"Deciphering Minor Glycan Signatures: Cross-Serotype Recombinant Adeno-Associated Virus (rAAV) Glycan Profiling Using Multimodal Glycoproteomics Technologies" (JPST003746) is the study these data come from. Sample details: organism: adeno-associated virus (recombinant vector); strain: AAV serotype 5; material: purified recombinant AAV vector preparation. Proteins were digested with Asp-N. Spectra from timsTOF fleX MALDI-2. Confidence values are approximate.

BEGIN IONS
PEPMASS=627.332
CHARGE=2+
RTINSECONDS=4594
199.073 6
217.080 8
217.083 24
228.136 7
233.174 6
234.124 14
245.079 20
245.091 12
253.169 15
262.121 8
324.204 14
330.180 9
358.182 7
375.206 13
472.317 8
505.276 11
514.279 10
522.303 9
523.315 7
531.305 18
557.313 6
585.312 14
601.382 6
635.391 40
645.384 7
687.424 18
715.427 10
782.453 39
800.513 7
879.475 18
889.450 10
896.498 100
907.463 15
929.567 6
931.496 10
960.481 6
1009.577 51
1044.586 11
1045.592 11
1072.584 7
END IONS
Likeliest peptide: DEINFLRALY (almost certain)
PTMs: none; Formula: C58H88N14O17; Calculated mass: 1252.6452 Da; Intensity explained: 65%; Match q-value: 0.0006
Peak assignments: y4 522.303; y5 +L 635.391; y6 +F 782.453; y7 +N 896.498; y8 +I 1009.577; b2 +DE 245.079; b9 1072.584; y4-NH3 505.276; y7-NH3 879.475; a2 217.083; a9 1044.586; internal-IN 228.136; internal-NF-CO 234.124; internal-NF 262.121; internal-INF 375.206; internal-NFLR 531.305; a9 13C 1045.592